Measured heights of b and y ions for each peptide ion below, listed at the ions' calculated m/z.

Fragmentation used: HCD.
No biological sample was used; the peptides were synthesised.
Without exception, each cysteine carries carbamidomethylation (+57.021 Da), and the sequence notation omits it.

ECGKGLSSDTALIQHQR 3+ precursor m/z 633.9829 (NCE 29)
<peaks>
mz:175.119 int:14 y(1)
mz:220.622 int:3 y(3)^2
mz:290.081 int:8 b(2)
mz:303.178 int:11 y(2)
mz:341.193 int:7 y(5)^2
mz:397.735 int:9 y(6)^2
mz:433.254 int:5 y(7)^2
mz:440.236 int:20 y(3)
mz:483.778 int:8 y(8)^2
mz:518.224 int:8 b(10)^2
mz:553.743 int:10 b(11)^2
mz:568.295 int:42 y(4)
mz:584.807 int:3 y(10)^2
mz:610.285 int:6 b(12)^2
mz:628.323 int:100 y(11)^2
mz:645.302 int:7 b(6)
mz:681.379 int:40 y(5)
mz:684.865 int:5 y(12)^2
mz:713.376 int:24 y(13)^2
mz:777.423 int:6 y(14)^2
mz:794.463 int:19 y(6)
mz:799.386 int:4 b(15)^2
mz:805.934 int:23 y(15)^2
mz:865.500 int:6 y(7)
mz:934.393 int:5 b(9)
mz:1106.478 int:9 b(11)
mz:1219.562 int:5 b(12)
</peaks>

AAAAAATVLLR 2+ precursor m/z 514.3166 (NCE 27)
<peaks>
mz:143.081 int:50 b(2)
mz:175.119 int:7 y(1)
mz:214.119 int:73 b(3)
mz:285.156 int:50 b(4)
mz:288.203 int:8 y(2)
mz:301.205 int:1 y(5)^2
mz:336.724 int:1 y(6)^2
mz:356.193 int:30 b(5)
mz:372.242 int:2 y(7)^2
mz:401.287 int:14 y(3)
mz:407.761 int:2 y(8)^2
mz:427.230 int:9 b(6)
mz:443.279 int:5 y(9)^2
mz:478.798 int:1 y(10)^2
mz:500.355 int:19 y(4)
mz:528.278 int:2 b(7)
mz:601.403 int:55 y(5)
mz:627.346 int:1 b(8)
mz:672.440 int:91 y(6)
mz:740.430 int:1 b(9)
mz:743.477 int:100 y(7)
mz:814.515 int:52 y(8)
mz:885.552 int:36 y(9)
mz:956.589 int:1 y(10)
</peaks>

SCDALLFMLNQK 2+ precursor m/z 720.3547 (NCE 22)
<peaks>
mz:147.113 int:7 y(1)
mz:248.070 int:30 b(2)
mz:275.171 int:7 y(2)
mz:363.097 int:27 b(3)
mz:389.214 int:50 y(3)
mz:434.134 int:42 b(4)
mz:502.298 int:25 y(4)
mz:547.218 int:44 b(5)
mz:633.339 int:45 y(5)
mz:660.302 int:34 b(6)
mz:676.839 int:3 y(11)^2
mz:780.407 int:100 y(6)
mz:807.371 int:19 b(7)
mz:893.491 int:89 y(7)
mz:938.411 int:12 b(8)
mz:1006.575 int:34 y(8)
mz:1051.495 int:16 b(9)
mz:1077.613 int:16 y(9)
mz:1165.538 int:3 b(10)
mz:1192.639 int:36 y(10)
mz:1293.597 int:3 b(11)
</peaks>